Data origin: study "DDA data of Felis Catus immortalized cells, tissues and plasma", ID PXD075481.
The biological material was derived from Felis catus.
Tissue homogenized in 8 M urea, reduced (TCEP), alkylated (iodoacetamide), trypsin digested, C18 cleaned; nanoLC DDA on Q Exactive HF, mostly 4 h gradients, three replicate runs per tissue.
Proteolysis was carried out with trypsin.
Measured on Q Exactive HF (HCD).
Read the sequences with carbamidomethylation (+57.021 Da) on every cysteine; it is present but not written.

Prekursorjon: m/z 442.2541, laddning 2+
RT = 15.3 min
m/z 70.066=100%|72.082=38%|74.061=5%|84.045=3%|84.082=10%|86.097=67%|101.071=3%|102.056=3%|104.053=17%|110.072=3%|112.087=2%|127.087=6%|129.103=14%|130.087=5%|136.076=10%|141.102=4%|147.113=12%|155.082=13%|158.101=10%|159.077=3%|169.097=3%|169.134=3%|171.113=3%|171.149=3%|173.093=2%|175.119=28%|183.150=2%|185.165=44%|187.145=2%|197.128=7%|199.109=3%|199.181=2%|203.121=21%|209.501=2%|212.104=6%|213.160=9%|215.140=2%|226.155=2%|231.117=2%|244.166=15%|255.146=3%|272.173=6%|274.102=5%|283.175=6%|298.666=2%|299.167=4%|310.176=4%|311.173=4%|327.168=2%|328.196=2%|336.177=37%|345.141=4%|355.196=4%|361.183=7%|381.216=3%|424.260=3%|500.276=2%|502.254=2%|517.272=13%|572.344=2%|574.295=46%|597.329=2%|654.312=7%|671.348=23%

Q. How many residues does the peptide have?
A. 9 residues long.

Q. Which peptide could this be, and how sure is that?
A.
- VIPGGVADR [0.99]

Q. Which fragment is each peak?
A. imm. P (70.066), imm. V (72.082), imm. L/I (86.097), imm. R-NH3 (112.087), internal PG-CO (127.087), internal PG (155.082), internal VA (171.113), y1 (175.119), a2 (185.165), internal PGG (212.104), b2 (213.160), internal PGGV (311.173), y7-H2O²⁺ (327.168), y7²⁺ (336.177), y3 (361.183), b5 (424.260), y5 (517.272), y6 (574.295), y7 (671.348)

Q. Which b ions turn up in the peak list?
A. b2 and b5.

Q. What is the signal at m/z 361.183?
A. That peak, m/z 361.183, is y3: the last 3 residues (ADR), charge 1+.